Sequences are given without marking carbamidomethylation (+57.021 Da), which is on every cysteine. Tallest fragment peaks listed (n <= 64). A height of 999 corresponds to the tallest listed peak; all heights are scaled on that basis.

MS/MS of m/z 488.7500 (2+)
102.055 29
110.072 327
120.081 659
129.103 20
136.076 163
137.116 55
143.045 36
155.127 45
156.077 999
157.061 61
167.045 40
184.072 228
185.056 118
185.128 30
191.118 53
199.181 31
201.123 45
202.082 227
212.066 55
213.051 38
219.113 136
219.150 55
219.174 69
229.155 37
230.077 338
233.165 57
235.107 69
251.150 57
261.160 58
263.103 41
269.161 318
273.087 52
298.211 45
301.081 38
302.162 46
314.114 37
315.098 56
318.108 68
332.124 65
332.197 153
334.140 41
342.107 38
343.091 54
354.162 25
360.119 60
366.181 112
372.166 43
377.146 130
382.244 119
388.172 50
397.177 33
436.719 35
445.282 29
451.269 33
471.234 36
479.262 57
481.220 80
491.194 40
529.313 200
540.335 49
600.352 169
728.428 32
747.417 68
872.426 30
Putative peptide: NDFAFILH
P(correct): 90%
Lower-ranked matches: NDFAFLLH (10%)
I/L variants: identical fragment masses.
Modified residues: none
Chemical formula: C47H65N11O12
Theoretical neutral mass: 975.4814 Da
Precursor mass error: +4.1 ppm
Explained intensity: 69%
Bonds covered: 6 of 7
Neutral mass: 975.485 Da
Order not shown by the fragments: N1-D2
Identified fragments (top candidate):
* 110.07 = Imm-H
* 120.08 = Imm-F
* 156.08 = y1+
* 191.12 = int(FA-CO)
* 202.08 = a2+
* 212.07 = b2-H2O+
* 213.05 = b2-NH3+
* 219.11 = int(FA)
* 230.08 = b2+
* 233.17 = int(FI-CO)
* 235.11 = int(DF-CO)
* 251.15 = y2-H2O+
* 261.16 = int(FI)
* 263.10 = int(DF)
* 269.16 = y2+
* 332.20 = int(AFI)
* 334.14 = int(DFA)
* 360.12 = b3-NH3+
* 366.18 = int(FAF)
* 377.15 = b3+
* 382.24 = y3+
* 445.28 = int(AFIL)
* 479.26 = int(FAFI)
* 529.31 = y4+
* 600.35 = y5+
* 747.42 = y6+

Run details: The biological material was derived from Homo sapiens. Sample conditions: material: formalin-fixed paraffin-embedded tumor tissue; clinical group: diffuse large B-cell lymphoma; mixed: patient tumor and super-SILAC cell line standard; extract: tryptic peptides, strong anion exchange fractionation. The method of fragmentation was HCD.